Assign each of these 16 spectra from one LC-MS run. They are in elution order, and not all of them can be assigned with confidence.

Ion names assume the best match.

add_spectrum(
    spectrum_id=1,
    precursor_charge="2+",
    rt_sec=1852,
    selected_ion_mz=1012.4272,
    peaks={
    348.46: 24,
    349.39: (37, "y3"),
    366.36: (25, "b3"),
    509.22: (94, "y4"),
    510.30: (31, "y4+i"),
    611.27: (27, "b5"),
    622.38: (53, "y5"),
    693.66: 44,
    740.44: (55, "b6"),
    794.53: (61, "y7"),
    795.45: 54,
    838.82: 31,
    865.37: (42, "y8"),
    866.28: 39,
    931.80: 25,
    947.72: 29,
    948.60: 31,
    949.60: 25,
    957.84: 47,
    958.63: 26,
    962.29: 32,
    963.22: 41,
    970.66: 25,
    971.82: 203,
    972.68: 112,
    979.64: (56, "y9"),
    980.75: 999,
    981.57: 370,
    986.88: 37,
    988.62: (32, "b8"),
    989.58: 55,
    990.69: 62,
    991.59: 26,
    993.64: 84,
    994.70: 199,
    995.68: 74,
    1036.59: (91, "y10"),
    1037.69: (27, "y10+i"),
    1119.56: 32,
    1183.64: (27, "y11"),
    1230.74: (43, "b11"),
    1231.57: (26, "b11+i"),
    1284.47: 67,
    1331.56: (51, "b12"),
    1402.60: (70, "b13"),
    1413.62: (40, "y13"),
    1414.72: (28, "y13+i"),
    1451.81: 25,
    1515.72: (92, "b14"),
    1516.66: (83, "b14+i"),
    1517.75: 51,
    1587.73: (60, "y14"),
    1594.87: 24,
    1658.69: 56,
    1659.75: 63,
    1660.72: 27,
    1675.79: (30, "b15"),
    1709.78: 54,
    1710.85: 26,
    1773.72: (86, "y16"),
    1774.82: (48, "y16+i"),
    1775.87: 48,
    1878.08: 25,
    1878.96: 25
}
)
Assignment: HLDAC[Propionamide]ETM[Oxidation]GNATAIC[Carbamidomethyl]SDK (moderate)
Neutral mass: 2022.840 Da

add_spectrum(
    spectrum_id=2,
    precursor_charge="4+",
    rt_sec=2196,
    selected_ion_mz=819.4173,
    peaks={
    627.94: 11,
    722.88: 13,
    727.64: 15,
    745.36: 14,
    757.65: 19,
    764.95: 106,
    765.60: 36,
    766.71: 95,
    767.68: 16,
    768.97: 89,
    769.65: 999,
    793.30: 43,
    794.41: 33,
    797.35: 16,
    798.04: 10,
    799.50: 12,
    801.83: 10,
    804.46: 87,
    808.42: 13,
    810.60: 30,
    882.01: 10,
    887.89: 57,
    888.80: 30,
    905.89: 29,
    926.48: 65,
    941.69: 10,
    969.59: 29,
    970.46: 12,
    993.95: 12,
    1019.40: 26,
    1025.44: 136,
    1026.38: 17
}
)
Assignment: no reliable match
Neutral mass: 3273.640 Da

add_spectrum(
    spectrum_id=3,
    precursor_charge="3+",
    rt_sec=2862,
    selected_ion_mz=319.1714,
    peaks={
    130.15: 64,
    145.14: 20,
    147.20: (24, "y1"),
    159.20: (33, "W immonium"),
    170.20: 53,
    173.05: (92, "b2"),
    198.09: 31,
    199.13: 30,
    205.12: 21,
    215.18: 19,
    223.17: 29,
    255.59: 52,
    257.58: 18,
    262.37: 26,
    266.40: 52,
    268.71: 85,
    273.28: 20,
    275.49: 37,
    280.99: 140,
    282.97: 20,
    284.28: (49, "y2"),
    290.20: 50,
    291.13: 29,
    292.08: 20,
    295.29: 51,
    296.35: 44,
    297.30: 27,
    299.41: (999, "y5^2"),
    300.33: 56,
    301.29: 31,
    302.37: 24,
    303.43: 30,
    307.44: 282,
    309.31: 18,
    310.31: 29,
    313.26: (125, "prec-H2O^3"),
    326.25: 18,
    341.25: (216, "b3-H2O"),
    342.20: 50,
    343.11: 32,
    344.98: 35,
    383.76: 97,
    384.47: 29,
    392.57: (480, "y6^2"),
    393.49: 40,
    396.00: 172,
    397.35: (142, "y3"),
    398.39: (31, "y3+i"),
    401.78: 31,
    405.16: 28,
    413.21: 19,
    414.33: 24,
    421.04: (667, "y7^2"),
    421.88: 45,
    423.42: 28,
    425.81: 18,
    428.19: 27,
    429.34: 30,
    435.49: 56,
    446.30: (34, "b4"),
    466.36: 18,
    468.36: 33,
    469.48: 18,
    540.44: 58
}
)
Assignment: N[Deamidated]GWSLLHK (very high)
Error: +0.1 ppm; Intensity explained: 56%; Source protein: Rabankyrin-5 (Ankfy1, Q810B6); Taxon: Mus musculus; Neutral mass: 954.492 Da

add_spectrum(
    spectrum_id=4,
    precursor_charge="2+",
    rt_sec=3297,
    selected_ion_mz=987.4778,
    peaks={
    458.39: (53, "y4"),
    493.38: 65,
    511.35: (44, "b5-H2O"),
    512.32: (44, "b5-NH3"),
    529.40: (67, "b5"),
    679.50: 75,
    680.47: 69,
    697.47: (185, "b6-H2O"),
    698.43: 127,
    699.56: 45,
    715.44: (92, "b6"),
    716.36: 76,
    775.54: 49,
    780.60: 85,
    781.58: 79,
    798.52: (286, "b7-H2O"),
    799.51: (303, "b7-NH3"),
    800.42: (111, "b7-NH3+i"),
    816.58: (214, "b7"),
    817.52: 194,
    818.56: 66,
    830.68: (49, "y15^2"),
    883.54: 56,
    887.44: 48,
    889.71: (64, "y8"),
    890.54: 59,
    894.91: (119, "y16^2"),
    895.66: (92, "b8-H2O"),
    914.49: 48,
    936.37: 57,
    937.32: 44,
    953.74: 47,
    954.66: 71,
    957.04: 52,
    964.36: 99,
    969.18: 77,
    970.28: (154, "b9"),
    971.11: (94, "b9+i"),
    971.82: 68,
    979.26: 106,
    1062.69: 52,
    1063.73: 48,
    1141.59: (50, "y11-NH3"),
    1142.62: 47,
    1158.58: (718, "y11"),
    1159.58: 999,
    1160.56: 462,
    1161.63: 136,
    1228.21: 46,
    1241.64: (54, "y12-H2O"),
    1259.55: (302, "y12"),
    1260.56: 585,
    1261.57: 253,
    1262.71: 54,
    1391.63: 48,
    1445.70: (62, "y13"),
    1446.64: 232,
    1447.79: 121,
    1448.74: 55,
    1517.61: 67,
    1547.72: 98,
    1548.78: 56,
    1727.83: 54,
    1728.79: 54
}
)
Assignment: SVQLTWTPGDDNN[Deamidated]SPITK (low) or SVQLTWTPGDDN[Deamidated]NSPITK (very low)
The site of the modification is ambiguous.
Source protein: Neuronal cell adhesion molecule (Nrcam, Q810U4); Taxon: Mus musculus; Neutral mass: 1972.941 Da

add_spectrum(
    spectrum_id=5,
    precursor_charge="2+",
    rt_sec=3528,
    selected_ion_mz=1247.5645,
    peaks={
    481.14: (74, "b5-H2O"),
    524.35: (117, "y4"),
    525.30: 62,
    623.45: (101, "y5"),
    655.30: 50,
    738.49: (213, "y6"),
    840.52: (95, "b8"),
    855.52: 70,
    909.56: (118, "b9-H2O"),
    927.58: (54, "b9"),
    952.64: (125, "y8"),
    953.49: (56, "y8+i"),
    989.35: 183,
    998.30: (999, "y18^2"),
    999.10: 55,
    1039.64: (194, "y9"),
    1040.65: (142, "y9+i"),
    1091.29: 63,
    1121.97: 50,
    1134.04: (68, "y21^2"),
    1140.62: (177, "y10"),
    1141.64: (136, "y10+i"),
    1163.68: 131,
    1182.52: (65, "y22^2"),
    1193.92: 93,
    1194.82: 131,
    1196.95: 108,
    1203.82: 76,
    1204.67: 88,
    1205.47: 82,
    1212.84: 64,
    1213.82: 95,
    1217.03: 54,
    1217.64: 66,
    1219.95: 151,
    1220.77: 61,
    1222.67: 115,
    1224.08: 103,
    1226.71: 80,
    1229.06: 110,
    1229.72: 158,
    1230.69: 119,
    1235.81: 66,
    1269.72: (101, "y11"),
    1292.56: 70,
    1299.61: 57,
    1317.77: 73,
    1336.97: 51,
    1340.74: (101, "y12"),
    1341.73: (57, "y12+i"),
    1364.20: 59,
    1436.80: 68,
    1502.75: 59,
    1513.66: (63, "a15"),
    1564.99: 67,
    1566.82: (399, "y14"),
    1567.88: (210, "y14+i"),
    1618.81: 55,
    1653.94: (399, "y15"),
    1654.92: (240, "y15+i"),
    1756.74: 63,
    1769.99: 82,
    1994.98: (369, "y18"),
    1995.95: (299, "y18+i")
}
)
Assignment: EPSGQPEDSPEAETSTLDVFTEK picked at isotope +1 (very high)
Intensity explained: 61%; Source protein: Phosphofurin acidic cluster sorting protein 2 (Pacs2, Q3V3Q7); Taxon: Mus musculus; Neutral mass: 2493.114 Da (M+1 peak)

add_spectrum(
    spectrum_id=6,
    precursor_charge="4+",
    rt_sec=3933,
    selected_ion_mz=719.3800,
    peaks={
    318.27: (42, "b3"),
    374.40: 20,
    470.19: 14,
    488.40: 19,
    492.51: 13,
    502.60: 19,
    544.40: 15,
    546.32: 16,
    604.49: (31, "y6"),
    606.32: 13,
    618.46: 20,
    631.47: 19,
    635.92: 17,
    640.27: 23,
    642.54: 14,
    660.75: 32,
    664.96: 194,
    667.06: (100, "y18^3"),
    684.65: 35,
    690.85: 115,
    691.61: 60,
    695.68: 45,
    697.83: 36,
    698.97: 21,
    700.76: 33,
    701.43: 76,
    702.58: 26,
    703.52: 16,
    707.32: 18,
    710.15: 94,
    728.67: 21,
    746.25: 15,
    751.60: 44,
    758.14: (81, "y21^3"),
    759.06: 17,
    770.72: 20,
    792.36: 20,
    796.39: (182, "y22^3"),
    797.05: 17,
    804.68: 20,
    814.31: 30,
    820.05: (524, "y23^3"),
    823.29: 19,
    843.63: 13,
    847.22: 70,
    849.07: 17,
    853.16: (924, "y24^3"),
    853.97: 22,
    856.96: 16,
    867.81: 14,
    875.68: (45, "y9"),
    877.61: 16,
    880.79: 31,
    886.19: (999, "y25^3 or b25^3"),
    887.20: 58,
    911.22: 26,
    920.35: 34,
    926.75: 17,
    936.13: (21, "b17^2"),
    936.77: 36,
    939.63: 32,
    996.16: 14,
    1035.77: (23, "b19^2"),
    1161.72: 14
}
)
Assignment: SMVVADSVSHITQHLQHQALSSISVAK picked at isotope +1 (high)
Intensity explained: 64%; Source protein: WASH complex subunit 4 (Washc4, Q3UMB9); Taxon: Mus musculus; Neutral mass: 2873.491 Da (M+1 peak)

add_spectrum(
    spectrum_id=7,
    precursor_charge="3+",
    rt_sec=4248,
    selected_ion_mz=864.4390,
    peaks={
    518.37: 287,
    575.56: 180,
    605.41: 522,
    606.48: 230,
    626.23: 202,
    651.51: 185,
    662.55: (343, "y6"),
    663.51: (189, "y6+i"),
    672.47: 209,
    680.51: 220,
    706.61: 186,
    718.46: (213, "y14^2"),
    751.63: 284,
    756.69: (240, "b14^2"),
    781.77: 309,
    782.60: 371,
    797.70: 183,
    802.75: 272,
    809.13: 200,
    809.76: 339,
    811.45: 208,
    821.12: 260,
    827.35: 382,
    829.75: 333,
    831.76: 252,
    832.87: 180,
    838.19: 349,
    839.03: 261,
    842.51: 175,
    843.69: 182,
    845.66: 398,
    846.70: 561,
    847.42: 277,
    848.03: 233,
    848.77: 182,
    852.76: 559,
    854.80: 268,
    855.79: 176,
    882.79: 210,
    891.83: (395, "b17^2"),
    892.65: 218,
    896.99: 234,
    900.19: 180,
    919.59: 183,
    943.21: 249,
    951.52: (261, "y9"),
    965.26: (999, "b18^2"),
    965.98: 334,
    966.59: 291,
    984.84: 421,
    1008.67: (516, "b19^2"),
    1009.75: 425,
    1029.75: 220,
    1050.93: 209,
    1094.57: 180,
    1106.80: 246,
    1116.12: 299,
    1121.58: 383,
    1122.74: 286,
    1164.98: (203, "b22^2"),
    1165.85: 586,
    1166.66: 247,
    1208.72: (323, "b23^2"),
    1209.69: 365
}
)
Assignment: HTLPVVC[Carbamidomethyl]TC[Carbamidomethyl]SAADVQAAFSTIVSR picked at isotope +1 (low) or HTLPVVC[Carbamidomethyl]TC[Carbamidomethyl]SAADVQ[Deamidated]AAFSTIVSR (very low)
The 1 Da shift has two readings: isotope or deamidation.
Neutral mass: 2590.295 Da (M+1 peak)

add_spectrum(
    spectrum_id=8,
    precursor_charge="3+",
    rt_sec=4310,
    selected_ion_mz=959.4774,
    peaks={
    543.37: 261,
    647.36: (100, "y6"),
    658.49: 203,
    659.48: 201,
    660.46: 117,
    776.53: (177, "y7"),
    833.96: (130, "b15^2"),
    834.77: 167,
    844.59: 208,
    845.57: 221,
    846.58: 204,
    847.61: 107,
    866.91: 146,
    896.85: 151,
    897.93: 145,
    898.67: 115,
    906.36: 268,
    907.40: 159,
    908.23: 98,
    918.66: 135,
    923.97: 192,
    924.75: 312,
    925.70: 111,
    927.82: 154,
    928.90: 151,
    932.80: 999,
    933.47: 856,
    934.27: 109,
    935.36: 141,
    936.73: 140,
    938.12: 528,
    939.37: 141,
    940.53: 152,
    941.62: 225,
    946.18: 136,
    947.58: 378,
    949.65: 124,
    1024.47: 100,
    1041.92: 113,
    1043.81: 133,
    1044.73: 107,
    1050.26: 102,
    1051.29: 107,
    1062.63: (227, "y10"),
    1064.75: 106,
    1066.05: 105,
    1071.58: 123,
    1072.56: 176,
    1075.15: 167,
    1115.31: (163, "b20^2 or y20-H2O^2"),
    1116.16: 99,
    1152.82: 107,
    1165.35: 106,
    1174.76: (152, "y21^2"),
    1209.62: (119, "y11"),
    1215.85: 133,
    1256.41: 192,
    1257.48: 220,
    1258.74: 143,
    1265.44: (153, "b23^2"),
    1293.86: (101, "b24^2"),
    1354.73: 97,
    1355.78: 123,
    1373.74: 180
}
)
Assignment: ALDEVTVTIPHDIYVFGTQENSVGDR picked at isotope +1 (moderate)
Neutral mass: 2875.410 Da (M+1 peak)

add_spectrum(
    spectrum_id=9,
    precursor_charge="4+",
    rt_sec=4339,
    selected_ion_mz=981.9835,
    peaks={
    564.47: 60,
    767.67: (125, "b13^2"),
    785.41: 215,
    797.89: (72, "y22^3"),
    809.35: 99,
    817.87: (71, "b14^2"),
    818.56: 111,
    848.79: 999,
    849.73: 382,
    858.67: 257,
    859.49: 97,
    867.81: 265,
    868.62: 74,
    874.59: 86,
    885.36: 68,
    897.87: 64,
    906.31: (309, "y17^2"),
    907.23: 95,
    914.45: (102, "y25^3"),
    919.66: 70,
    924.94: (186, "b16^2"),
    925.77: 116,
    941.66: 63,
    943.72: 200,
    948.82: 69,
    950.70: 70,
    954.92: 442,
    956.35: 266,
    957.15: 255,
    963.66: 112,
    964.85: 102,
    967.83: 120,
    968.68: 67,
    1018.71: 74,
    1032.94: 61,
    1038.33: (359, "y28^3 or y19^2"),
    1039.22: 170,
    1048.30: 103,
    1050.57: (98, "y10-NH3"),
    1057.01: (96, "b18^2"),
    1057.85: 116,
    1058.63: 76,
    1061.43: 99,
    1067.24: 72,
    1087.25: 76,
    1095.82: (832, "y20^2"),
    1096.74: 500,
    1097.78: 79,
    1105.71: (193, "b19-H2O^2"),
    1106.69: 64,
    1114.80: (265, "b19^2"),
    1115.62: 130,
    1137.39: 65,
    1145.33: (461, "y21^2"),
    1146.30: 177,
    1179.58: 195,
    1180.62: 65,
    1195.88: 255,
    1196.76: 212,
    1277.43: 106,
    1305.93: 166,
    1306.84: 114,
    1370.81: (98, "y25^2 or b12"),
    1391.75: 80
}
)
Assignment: KSEPQELMQLEGYTVDYTDPHPGLQGGQVFFN[Deamidated]AVK picked at isotope +1 (low) or KSEPQELMQLEGYTVDYTDPHPGLQGGQ[Deamidated]VFFNAVK picked at isotope +1 (very low) or KSEPQELMQLEGYTVDYTDPHPGLQGGQVFFNAVK picked at isotope +2 (very low)
The 1 Da shift has two readings: isotope or deamidation.
Source protein: Calcium-dependent secretion activator 2 (Cadps2, Q8BYR5); Taxon: Mus musculus; Neutral mass: 3923.905 Da (M+1 peak)

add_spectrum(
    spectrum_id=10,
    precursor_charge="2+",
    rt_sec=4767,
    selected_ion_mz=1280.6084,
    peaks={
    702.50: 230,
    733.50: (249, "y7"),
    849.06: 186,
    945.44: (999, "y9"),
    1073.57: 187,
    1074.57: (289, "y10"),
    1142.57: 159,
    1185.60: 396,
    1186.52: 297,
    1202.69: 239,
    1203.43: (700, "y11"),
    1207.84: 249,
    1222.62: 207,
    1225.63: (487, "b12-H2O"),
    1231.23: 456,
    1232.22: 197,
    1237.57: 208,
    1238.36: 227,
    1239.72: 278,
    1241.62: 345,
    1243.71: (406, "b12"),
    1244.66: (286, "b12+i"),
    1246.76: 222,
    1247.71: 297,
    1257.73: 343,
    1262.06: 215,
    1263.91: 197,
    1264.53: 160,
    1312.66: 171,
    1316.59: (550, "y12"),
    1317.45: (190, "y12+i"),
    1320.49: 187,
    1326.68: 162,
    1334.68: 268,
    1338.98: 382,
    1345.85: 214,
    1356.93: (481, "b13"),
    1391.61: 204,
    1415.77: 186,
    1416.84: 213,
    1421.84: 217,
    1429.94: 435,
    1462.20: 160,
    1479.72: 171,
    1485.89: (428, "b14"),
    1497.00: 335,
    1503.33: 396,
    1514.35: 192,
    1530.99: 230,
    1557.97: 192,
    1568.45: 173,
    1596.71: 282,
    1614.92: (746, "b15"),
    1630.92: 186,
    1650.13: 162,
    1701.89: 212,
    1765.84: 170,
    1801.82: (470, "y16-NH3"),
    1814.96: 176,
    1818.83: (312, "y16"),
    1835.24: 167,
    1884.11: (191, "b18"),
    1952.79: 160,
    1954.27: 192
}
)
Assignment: TGGVLSLIQC[Carbamidomethyl]TLIEEPDGSDDDPK picked at isotope +1 (high)
Intensity explained: 37%; Source protein: Ras-specific guanine nucleotide-releasing factor 2 (Rasgrf2, P70392); Taxon: Mus musculus; Neutral mass: 2559.202 Da (M+1 peak)

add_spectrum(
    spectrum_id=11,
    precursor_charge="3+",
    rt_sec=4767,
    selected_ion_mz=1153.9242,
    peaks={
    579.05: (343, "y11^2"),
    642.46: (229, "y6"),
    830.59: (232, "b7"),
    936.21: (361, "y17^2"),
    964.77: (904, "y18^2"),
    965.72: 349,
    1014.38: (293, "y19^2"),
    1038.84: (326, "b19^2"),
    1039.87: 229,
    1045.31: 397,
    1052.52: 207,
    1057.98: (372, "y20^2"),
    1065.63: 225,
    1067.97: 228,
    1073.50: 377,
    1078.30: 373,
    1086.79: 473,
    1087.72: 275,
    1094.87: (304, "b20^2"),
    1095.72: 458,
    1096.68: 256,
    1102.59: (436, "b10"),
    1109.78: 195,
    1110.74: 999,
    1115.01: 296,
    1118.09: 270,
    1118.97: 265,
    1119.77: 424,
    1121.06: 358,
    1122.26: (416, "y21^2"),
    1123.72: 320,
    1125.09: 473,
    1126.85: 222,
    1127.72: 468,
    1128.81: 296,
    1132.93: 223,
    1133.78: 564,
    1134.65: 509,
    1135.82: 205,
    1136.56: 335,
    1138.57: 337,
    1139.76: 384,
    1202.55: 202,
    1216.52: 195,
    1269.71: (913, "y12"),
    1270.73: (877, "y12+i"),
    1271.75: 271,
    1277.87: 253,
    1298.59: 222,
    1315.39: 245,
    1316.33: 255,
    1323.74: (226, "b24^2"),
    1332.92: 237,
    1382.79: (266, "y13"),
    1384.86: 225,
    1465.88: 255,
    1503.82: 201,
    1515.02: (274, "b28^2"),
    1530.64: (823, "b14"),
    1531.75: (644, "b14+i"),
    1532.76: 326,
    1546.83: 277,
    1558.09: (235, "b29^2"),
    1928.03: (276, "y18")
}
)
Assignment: SEEDKQLANSLESVGPIDYILPSC[Carbamidomethyl]GIIVSAPR picked at isotope +2 (low) or SEEDKQLAN[Deamidated]SLESVGPIDYILPSC[Carbamidomethyl]GIIVSAPR picked at isotope +1 (very low)
The 1 Da shift has two readings: isotope or deamidation.
Source protein: Phosphatidylinositide phosphatase SAC2 (Inpp5f, Q8CDA1); Taxon: Mus musculus; Neutral mass: 3458.751 Da (M+2 peak)

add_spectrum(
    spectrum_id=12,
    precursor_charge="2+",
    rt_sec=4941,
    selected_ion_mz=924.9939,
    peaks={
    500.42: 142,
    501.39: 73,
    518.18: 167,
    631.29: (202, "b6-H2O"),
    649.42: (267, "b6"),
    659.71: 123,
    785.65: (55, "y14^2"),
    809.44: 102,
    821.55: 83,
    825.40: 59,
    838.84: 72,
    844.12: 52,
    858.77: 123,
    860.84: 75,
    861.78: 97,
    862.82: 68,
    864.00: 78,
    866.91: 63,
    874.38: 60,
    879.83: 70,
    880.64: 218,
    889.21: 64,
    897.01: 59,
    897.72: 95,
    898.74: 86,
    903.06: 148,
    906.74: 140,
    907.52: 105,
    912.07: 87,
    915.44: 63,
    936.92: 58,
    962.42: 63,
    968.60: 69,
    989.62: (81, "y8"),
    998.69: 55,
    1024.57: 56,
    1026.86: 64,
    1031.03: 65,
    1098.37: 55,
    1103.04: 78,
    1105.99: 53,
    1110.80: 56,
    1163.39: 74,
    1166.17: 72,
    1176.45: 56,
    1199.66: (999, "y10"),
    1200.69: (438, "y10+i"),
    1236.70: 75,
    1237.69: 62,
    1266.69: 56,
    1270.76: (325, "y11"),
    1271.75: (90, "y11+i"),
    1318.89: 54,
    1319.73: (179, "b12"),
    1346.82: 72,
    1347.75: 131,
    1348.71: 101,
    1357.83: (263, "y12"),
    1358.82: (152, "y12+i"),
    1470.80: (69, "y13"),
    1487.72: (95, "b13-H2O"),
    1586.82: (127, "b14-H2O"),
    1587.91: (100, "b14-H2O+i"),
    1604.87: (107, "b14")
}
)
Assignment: YDVLSAPLEMTVWVPK picked at isotope +1 (very high)
Intensity explained: 47%; Source protein: Transmembrane protein 132E (Tmem132e, Q6IEE6); Taxon: Mus musculus; Neutral mass: 1847.973 Da (M+1 peak)

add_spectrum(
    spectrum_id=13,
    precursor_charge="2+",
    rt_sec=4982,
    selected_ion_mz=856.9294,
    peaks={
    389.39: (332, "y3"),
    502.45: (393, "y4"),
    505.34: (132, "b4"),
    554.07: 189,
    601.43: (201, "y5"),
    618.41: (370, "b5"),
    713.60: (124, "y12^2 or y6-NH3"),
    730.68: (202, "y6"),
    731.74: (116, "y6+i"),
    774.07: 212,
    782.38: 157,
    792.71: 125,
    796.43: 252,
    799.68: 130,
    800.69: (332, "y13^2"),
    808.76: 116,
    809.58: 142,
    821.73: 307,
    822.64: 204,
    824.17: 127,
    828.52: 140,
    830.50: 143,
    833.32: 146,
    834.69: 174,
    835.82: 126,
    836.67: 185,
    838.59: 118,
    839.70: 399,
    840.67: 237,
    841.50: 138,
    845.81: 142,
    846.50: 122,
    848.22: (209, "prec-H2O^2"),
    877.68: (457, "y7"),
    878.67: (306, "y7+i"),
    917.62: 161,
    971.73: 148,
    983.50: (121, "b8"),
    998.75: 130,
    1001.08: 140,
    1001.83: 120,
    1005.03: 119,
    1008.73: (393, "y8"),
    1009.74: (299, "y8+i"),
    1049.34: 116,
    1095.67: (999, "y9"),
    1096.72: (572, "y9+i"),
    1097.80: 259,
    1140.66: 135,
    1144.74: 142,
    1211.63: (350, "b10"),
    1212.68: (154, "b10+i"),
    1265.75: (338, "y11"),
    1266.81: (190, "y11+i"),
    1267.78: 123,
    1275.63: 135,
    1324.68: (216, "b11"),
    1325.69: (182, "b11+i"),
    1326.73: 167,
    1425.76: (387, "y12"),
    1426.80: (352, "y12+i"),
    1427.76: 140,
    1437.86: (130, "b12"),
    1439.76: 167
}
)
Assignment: LC[Propionamide]C[Carbamidomethyl]GLSMFEVILTR (high)
Error: -1.0 ppm; Intensity explained: 56%; Neutral mass: 1711.844 Da

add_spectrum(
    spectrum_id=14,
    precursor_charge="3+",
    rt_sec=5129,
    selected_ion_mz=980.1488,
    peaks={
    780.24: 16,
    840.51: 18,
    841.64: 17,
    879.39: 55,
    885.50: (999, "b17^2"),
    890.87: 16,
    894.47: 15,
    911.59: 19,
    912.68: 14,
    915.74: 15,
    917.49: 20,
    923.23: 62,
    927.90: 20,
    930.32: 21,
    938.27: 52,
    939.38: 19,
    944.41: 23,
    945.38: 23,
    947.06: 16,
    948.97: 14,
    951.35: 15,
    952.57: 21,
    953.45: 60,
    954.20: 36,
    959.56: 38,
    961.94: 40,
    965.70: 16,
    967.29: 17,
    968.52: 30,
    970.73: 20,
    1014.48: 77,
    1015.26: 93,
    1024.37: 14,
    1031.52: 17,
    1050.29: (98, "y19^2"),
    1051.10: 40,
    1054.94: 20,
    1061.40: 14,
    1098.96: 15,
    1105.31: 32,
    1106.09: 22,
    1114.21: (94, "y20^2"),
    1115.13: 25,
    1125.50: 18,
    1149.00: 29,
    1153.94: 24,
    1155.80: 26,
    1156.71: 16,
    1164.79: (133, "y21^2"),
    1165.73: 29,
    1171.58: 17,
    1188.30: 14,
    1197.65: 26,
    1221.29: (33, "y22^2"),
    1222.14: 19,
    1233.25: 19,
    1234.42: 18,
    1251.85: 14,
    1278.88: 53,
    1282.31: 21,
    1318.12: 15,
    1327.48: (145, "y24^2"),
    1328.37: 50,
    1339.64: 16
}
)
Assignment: GDIPDLTQAPSSLMETLEQHLN[Deamidated]TLEGK (low) or GDIPDLTQAPSSLMETLEQ[Deamidated]HLNTLEGK (very low)
The site of the modification is ambiguous.
Neutral mass: 2937.425 Da

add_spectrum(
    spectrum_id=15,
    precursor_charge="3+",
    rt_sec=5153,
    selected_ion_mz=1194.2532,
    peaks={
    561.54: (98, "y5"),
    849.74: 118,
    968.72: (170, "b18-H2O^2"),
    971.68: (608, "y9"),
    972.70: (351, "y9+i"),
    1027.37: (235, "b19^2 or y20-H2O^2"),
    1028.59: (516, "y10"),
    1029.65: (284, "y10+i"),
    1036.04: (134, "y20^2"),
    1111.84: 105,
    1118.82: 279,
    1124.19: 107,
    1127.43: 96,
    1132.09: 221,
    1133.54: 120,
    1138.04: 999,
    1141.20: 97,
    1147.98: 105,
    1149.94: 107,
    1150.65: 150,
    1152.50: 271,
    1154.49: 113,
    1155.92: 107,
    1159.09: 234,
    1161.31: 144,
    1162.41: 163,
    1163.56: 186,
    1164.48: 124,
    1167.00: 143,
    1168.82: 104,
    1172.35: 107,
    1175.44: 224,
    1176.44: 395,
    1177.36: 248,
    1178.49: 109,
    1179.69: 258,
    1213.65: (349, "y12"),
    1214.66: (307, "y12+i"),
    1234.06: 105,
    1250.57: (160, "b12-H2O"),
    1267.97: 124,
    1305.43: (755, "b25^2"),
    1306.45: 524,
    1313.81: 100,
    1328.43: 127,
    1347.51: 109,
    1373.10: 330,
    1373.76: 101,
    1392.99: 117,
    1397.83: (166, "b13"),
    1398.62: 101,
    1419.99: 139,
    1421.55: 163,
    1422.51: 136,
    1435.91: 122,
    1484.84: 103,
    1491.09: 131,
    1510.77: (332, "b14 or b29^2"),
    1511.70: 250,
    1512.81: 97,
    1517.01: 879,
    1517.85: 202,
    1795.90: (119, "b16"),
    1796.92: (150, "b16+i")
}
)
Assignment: YSIGGLSPNSEYEIWVSAVN[Deamidated]SIGQGPPSESVVTR (very low) or YSIGGLSPNSEYEIWVSAVNSIGQ[Deamidated]GPPSESVVTR (very low)
The site of the modification is ambiguous.
Neutral mass: 3579.738 Da

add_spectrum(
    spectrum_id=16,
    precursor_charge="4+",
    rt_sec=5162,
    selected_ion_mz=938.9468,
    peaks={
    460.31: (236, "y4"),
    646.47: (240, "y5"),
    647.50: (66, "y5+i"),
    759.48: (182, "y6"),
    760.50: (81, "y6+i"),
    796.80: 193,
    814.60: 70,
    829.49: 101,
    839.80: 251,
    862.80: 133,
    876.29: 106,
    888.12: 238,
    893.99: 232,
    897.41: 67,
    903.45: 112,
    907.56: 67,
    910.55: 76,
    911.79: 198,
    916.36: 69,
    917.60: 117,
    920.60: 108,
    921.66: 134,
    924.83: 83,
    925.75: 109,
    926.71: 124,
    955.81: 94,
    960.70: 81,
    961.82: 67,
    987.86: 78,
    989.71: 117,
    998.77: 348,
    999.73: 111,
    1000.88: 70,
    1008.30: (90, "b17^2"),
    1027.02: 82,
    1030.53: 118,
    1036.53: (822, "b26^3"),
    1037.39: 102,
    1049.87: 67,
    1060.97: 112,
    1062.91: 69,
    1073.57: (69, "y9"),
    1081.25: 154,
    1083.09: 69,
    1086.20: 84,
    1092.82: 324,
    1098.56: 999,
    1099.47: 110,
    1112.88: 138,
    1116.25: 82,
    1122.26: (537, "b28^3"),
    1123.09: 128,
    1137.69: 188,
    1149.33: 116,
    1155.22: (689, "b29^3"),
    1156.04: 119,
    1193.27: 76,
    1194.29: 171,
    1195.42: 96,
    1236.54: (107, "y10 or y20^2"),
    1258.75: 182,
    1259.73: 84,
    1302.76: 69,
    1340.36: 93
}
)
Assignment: TGERPEHC[Carbamidomethyl]Q[Deamidated]VSLSEFQQFLLEYQGELWAVDR (very low) or TGERPEHC[Carbamidomethyl]QVSLSEFQQFLLEYQGELWAVDR picked at isotope +1 (very low) or TGER[Deamidated]PEHC[Carbamidomethyl]QVSLSEFQQFLLEYQGELWAVDR (very low) or TGERPEHC[Carbamidomethyl]QVSLSEFQQ[Deamidated]FLLEYQGELWAVDR (very low)
Neutral mass: 3751.758 Da

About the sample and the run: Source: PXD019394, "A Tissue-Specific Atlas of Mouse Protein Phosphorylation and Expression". The analysed material came from Mus musculus. Conditions of this sample: run type: fraction series; material: brain; extract: whole proteome, in-gel tryptic digest; fraction: 4. The proteins were cleaved with trypsin. Which instrument and fragmentation? LTQ Orbitrap and CID. Fragments were measured at unit resolution, so match them within 0.5 m/z.